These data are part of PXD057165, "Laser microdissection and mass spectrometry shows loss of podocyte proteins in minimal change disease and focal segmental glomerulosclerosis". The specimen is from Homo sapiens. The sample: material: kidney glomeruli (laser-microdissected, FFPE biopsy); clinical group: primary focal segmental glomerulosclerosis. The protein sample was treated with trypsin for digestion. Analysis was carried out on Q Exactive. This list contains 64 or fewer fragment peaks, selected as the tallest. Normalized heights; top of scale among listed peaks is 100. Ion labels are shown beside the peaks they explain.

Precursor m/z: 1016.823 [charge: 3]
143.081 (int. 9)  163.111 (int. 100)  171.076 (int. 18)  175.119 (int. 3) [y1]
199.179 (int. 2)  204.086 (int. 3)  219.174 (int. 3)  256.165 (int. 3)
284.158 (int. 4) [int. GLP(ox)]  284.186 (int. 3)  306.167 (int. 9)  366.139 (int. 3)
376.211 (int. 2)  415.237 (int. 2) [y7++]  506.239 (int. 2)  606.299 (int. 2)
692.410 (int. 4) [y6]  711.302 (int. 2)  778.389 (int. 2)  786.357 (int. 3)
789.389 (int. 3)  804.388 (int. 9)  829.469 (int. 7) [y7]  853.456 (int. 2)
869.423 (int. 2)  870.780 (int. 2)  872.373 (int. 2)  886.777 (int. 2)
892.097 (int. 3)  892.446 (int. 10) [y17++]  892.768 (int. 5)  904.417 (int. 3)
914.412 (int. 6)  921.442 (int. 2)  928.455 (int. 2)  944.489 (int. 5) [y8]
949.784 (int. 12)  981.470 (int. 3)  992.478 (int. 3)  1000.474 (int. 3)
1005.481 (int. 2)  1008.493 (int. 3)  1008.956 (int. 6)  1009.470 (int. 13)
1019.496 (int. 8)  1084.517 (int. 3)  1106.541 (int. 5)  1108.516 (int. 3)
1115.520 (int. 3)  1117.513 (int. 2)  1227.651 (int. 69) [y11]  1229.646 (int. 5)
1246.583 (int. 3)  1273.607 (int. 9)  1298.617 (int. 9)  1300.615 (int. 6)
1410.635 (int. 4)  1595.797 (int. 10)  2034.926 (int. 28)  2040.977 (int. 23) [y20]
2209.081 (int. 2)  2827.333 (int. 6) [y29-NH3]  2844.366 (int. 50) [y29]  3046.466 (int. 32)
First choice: GFP(ox)GPPGPDGLP(ox)GSMGPP(ox)GTPSVDHGFLVTR (very low); alternatively GFPGPP(ox)GPDGLP(ox)GSMGPP(ox)GTPSVDHGFLVTR (very low)
The peaks do not settle the modification site.
Measured neutral mass: 3047.447 Da